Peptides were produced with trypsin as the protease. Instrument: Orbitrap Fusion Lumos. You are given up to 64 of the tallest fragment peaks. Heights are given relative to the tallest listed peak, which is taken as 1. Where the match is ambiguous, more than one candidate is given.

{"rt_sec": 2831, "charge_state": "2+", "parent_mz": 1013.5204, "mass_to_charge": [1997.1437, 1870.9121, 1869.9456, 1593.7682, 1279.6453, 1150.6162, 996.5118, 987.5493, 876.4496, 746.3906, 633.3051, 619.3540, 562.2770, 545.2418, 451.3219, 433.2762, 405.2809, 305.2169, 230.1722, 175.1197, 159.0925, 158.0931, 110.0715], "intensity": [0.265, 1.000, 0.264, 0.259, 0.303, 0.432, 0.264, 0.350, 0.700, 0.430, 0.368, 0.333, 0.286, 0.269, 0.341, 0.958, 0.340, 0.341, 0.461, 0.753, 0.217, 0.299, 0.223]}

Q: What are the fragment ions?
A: 158.0931: y1-NH3, 159.0925: W immonium, 175.1197: y1, 305.2169: whole tag, 405.2809: a1, 433.2762: b1, 545.2418: y4-NH3, 562.2770: y4, 633.3051: y5, 746.3906: y6, 876.4496: b5, 987.5493: y8, 1150.6162: y9, 1279.6453: y10, 1593.7682: y13

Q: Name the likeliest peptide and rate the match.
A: (tmtpro)-QANEEYQILANSWR
Confidence: 99%